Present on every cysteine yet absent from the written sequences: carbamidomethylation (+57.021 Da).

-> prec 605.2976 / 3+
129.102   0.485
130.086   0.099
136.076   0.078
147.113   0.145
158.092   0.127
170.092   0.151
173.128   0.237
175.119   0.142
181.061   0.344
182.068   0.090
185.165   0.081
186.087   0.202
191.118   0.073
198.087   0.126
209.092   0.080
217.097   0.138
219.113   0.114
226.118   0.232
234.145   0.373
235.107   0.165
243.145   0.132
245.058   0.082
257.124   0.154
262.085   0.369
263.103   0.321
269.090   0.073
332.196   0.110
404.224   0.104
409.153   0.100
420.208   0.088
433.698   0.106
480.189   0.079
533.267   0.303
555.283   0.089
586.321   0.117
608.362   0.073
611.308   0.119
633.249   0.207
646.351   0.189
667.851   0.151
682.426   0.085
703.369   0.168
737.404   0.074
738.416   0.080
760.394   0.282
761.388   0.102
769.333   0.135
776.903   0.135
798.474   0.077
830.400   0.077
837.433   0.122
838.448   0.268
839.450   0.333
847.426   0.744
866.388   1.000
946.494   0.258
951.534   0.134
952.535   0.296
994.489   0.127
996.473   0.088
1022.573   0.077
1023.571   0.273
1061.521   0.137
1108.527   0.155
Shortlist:
1. NM[Oxidation]FALLNKPGYEADSK: high, 99%
PTMs: oxidation on M2; Chemical formula: C80H124N20O26S; Monoisotopic mass: 1812.8716 Da; Error: -0.4 ppm; Explained intensity: 38%; Cleavages seen: 11 of 15; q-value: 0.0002; From protein: Glucose-6-phosphate isomerase (pgi, D8DW79); Protein positions: 427-442; Measured neutral mass: 1812.871 Da; Order taken from the database: N1-M2, G10-E12, A13-D14
Fragment ions: 866.39 -> y_8 | 129.10 -> y_1-H2O | 234.15 -> y_2 | 262.09 -> b_2 | 633.25 -> internal PGYEAD | 703.37 -> y_13++ | 1108.53 -> y_10 | 667.85 -> y_12++ | 147.11 -> y_1 | 776.90 -> y_14++ | 769.33 -> y_7 | 994.49 -> y_9 | 198.09 -> b_2-CH4SO | 611.31 -> y_11++ | 332.20 -> internal FAL | 433.70 -> y_8++ | 409.15 -> b_3 | 130.09 -> y_1-NH3 | 420.21 -> y_4 | 245.06 -> b_2-NH3 | 480.19 -> b_4 | 136.08 -> imm Y
Looks chimeric with: FDVSNLEQTR (2+, m/z 604.80): 175.12 -> y_1 | 263.10 -> b_2 | 404.22 -> y_3 | 533.27 -> y_4 | 646.35 -> y_5 | 760.39 -> y_6 | 847.43 -> y_7 | 946.49 -> y_8 | 1061.52 -> y_9

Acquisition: Species: Segatella baroniae B14. Sample details: strain: B14; material: cells; medium: M2-B. Protein cleavage by trypsin. Recorded with HCD fragmentation (instrument: Q Exactive HF).